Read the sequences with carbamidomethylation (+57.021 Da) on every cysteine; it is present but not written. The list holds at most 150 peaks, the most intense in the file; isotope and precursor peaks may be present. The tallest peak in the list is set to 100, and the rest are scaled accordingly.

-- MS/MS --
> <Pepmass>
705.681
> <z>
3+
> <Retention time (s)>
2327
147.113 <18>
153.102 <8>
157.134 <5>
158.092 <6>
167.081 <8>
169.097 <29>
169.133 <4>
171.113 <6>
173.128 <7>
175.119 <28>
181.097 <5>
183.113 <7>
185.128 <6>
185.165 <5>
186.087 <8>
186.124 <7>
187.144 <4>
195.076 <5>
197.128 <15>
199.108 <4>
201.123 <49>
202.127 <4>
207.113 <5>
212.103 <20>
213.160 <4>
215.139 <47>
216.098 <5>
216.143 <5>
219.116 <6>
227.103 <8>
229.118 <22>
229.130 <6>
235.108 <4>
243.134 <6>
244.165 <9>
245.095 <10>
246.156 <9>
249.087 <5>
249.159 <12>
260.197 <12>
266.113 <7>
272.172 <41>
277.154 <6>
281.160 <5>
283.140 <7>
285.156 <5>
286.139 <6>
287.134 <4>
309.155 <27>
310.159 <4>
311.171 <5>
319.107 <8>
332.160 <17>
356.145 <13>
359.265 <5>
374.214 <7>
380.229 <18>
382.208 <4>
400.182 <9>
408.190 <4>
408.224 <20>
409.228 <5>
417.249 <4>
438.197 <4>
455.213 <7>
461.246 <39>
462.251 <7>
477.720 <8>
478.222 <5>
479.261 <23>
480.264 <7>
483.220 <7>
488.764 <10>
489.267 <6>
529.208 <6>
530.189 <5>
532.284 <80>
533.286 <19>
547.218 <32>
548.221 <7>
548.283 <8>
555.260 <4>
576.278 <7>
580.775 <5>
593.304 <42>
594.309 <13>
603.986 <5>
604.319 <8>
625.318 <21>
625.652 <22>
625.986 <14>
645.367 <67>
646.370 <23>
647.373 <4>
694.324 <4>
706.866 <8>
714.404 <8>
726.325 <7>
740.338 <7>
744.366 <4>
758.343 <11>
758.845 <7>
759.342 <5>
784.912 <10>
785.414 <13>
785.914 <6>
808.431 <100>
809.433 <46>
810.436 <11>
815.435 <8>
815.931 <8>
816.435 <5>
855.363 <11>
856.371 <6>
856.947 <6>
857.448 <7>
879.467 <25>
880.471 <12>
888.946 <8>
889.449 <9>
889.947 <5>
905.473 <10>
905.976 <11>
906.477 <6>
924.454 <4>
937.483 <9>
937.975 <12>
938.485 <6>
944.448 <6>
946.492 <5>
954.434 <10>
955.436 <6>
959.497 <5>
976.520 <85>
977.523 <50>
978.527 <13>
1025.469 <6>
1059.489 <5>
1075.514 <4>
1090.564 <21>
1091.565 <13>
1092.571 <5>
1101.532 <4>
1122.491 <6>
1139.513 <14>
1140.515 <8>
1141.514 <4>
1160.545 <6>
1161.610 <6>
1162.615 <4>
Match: DLGNM[+15.9949]PPNVANPAYLASQAR
Conf.: secure
Modifications: oxidation on M5 | Monoisotopic mass: 2114.0215 Da | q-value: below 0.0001 | From protein: Probable cytosol aminopeptidase (pepA, B6EMT2) | Protein's organism: Aliivibrio salmonicida | Precursor neutral mass: 2114.021 Da
Identified fragments:
- 157.134: internal-LA-CO
- 158.092: y1-NH3
- 169.097: internal-PA
- 171.113: internal-LG
- 175.119: y1
- 185.128: internal-LA
- 186.087: internal-AN
- 201.123: a2
- 202.127: a2 M+1
- 207.113: internal-AY-CO
- 212.103: internal-PN
- 216.098: internal-SQ
- 229.118: b2
- 229.130: y2-NH3
- 235.108: internal-AY
- 245.095: internal-M[+15.9949]P
- 246.156: y2
- 249.159: internal-YL-CO
- 277.154: internal-YL
- 283.140: internal-ANP
- 285.156: internal-LGN
- 286.139: b3
- 287.134: internal-ASQ
- 309.155: internal-PPN
- 310.159: internal-PPN M+1
- 311.171: internal-PNV
- 319.107: internal-GNM[+15.9949]
- 332.160: internal-PAY
- 374.214: y3
- 382.208: internal-PNVA
- 400.182: b4
- 408.224: internal-PPNV
- 409.228: internal-PPNV M+1
- 461.246: y4
- 462.251: y4 M+1
- 479.261: internal-PPNVA
- 480.264: internal-PPNVA M+1
- 483.220: b5-CH4SO
- 488.764: y9++
- 489.267: y9++ M+1
- 529.208: b5-H2O
- 530.189: b5-NH3
- 532.284: y5
- 533.286: y5 M+1
- 547.218: b5
- 548.221: b5 M+1
- 593.304: internal-PPNVAN
- 594.309: internal-PPNVAN M+1
- 645.367: y6
- 646.370: y6 M+1
- 647.373: y6 M+2
- 784.912: y15++
- 785.414: y15++ M+1
- 785.914: y15++ M+2
- 808.431: y7
- 809.433: y7 M+1
- 810.436: y7 M+2
- 855.363: b8
- 856.371: b8 M+1
- 879.467: y8
- 880.471: y8 M+1
- 954.434: b9
- 955.436: b9 M+1
- 959.497: y9-NH3
- 976.520: y9
- 977.523: y9 M+1
- 978.527: y9 M+2
- 1025.469: b10
- 1075.514: b11-CH4SO
- 1090.564: y10
- 1091.565: y10 M+1
- 1092.571: y10 M+2
- 1122.491: b11-NH3
- 1139.513: b11
- 1140.515: b11 M+1
- 1141.514: b11 M+2
- 1161.610: y11
- 1162.615: y11 M+1

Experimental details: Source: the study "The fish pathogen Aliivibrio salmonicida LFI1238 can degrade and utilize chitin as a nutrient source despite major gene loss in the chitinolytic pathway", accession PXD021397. Sample: Aliivibrio salmonicida LFI1238. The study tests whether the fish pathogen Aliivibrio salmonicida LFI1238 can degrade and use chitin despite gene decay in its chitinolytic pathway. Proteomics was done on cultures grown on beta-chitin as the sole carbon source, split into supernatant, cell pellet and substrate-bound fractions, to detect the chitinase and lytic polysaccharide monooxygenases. Conditions of this sample: strain: LFI1238; medium: minimal medium with 1% beta-chitin as sole carbon source; time: mid-exponential phase. Protein cleavage by trypsin. Which instrument and fragmentation? Q Exactive and HCD.